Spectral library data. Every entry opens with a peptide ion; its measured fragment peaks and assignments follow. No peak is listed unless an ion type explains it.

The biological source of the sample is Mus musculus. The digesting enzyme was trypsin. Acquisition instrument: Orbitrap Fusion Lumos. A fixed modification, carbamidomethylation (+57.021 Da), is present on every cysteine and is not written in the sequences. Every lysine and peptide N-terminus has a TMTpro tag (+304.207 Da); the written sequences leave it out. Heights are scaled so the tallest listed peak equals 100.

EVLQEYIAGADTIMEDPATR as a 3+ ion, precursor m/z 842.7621
136.075	37	imm(Y)
158.092	2	y1-NH3
169.097	4	internal PA
175.119	13	y1
213.087	2	internal DP
215.139	3	internal TI
240.097	3	internal QE-H2O
242.149	5	internal LQ
244.092	3	internal GAD
249.159	4	internal YI-CO
258.108	6	internal QE
276.166	2	y2
277.154	2	internal YI
305.214	6	cleaved tag
371.192	2	internal LQE
406.261	2	a1
426.245	2	y4-H2O
427.229	9	y4-NH3
434.257	14	b1
444.256	100	y4
505.331	4	a2
533.325	39	b2
559.283	4	y5
646.409	49	b3
688.324	3	y6
746.472	2	a4
774.467	37	b4
819.365	17	y7
875.513	3	a5
903.509	78	b5
932.452	5	y8
1033.495	9	y9
1038.576	7	a6
1048.556	3	b6-H2O
1066.573	32	b6
1148.524	7	y10
1179.655	4	b7
1219.562	3	y11
1276.582	11	y12
1347.617	10	y13
Certainty: firm, 99%

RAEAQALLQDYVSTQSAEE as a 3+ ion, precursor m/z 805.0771
136.075	16	imm(Y)
148.060	3	y1
159.076	2	internal SA
173.092	2	internal AE-CO
201.087	3	internal AE
230.113	2	internal TQ
244.092	3	internal QD
259.092	8	y2-H2O
288.118	2	internal SAE
305.214	5	cleaved tag
357.177	2	internal LQD
422.235	2	b5-NH3++
430.749	5	b5++
866.970	2	b13-NH3++
931.528	18	b6
1016.616	10	a7
1044.610	31	b7
1129.703	5	a8
1157.695	26	b8
1285.753	9	b9
1383.753	5	b10-NH3
1400.780	100	b10
1535.848	10	a11
1563.843	15	b11
1662.912	5	b12
Certainty: firm, 99%

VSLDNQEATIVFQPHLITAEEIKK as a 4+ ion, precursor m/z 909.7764
110.071	52	imm(H)
120.080	42	imm(F)
207.124	11	internal PH-CO
215.138	12	internal TI
223.155	11	internal HL-CO
229.118	12	internal LD
230.077	12	internal DN
235.119	100	internal PH
251.150	18	internal HL
305.214	60	cleaved tag
348.203	17	internal PHL
376.288	20	a1
404.282	95	b1
451.320	84	y1
491.314	37	b2
586.391	10	b3-H2O
604.398	50	b3
719.425	85	b4
770.486	17	y8++
827.027	15	y9++
833.467	40	b5
961.527	77	b6
1090.569	85	b7
1125.752	12	y4
1161.606	15	b8
1244.645	60	b9-H2O
1262.651	46	b9
1325.838	10	y6
1887.156	39	y11
Certainty: firm, 99%